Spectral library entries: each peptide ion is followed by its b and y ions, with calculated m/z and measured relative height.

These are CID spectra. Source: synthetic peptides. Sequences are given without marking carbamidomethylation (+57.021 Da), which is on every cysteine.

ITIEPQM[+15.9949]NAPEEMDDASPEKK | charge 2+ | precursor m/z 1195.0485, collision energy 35
501.3031	10 y4
588.3351	5 y5
659.3723	15 y6
774.3992	12 y7
854.3636	2 y15^2+
889.4261	4 y8
943.4553	2 b8
966.9193	100 y17^2+
1014.4924	10 b9
1020.4666	7 y9
1031.4407	7 y18^2+
1087.9827	12 y19^2+
1138.5065	4 y20^2+
1149.5093	7 y10
1240.5878	1 b11
1369.6304	2 b12
1375.6046	47 y12
1446.6417	10 y13
1500.6709	1 b13
1560.6846	7 y14
1615.6979	6 b14
1707.7200	4 y15
1730.7247	6 b15
1801.7618	2 b16
1888.7939	5 b17
1932.8314	12 y17

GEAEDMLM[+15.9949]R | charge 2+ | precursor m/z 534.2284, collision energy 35
175.1190	7 y1
187.0713	21 b2
258.1085	22 b3
322.1544	24 y2
341.1566	1 y5^2+
387.1510	23 b4
405.6779	2 y6^2+
435.2384	35 y3
441.1964	100 y7^2+
502.1780	33 b5
505.7177	4 y8^2+
566.2789	26 y4
633.2184	17 b6
681.3058	90 y5
746.3026	17 b7
810.3484	55 y6
881.3856	68 y7
893.3380	15 b8

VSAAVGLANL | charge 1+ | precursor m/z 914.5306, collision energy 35
317.1819	1 y3
329.1819	3 b4
428.2504	8 b5
430.2660	3 y4
485.2718	7 b6
487.2875	26 y5
586.3559	43 y6
598.3559	51 b7
657.3930	18 y7
669.3930	87 b8
728.4301	15 y8
783.4359	100 b9
815.4622	1 y9